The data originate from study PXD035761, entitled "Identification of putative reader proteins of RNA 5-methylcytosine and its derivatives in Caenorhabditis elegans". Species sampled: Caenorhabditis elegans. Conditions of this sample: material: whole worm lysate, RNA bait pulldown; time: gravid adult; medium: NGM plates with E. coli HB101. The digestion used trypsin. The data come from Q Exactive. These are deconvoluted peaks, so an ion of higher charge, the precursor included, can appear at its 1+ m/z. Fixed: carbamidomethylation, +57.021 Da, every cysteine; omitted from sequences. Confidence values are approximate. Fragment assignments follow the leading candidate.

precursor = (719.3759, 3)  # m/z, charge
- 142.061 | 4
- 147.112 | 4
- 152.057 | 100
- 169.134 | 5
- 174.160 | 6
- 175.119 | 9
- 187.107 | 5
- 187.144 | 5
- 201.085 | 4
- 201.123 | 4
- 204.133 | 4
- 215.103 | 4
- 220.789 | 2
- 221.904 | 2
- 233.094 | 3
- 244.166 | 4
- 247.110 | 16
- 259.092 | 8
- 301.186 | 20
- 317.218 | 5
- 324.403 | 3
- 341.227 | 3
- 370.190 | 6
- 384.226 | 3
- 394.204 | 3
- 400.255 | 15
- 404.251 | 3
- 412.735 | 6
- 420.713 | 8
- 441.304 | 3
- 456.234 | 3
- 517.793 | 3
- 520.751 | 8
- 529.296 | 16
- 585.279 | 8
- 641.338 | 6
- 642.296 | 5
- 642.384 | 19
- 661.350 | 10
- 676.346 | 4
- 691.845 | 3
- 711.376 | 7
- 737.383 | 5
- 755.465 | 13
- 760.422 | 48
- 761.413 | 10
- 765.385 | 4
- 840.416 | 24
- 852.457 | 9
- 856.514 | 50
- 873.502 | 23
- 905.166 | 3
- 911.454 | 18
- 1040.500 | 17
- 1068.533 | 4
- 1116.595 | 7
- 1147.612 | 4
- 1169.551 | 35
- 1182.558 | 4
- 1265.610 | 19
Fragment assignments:
y1	147.11
y2	244.17
y3	301.19
y4	400.26
y5	529.30
y6	642.38
y7	755.47
y8	856.51
y10	1116.60
b3	341.23
b7	711.38
b8	840.42
b8(2+)	420.71
b9	911.45
b9(2+)	456.23
b10	1040.50
b10(2+)	520.75
b11	1169.55
b11(2+)	585.28
EA internal	201.09
MT internal	233.09
EE internal	259.09
Proposed peptide: IARPSGEEAEEMTLIEVGPK (fairly high, 90%)
Formula: C92H154N24O33S; Precursor error: +10.6 ppm; Share of listed intensity explained: 45%; Backbone bonds with an ion: 14 of 19; Protein match: Nuclear export mediator factor NEMF (CELE_Y82E9BR.18, Q9BKR5); Observed mass: 2155.106 Da